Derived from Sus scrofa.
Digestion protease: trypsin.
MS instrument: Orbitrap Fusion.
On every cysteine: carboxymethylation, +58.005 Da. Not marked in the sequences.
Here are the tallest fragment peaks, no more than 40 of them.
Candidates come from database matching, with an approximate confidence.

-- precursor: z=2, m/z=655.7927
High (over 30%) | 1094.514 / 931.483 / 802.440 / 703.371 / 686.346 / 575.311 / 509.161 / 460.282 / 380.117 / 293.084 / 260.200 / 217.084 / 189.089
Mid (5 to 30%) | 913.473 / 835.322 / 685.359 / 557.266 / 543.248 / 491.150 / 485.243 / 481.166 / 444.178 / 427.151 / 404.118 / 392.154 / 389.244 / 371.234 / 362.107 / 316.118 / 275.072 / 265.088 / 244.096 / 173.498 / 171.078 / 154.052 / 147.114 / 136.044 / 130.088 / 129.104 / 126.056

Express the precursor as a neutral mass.
Evaluating 2 × (m/z − 1.00728) gives 1309.571 Da.

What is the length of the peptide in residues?
11 residues long.

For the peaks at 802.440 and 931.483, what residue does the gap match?
The interval measures 129.043 and matches glutamate (E), residue mass 129.043.

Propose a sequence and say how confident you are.
SEM(diox)EVQDAELK
Probability: 90%

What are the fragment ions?
y9	1094.514
a2	189.089
b2	217.084
y6	703.371
y7	802.440
EM(diox) internal	293.084
b3	380.117
y8	931.483
y5	575.311
y6-NH3	686.346
y4	460.282
b4	509.161
y2	260.200
y1	147.114
EM(diox)-CO internal	265.088
y6-H2O	685.359
y3-H2O	371.234
M(diox)EV internal	392.154
EM(diox)-H2O internal	275.072
b4-H2O	491.150
QDAE internal	444.178
y1-H2O	129.104
y3	389.244
b3-H2O	362.107
DAE internal	316.118
y1-NH3	130.088
y8-H2O	913.473
a4	481.166
QD internal	244.096

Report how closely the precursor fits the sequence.
Using the theoretical m/z of 655.7927, one obtains an error of +0.1 ppm.

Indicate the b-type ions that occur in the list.
b2, b3 and b4.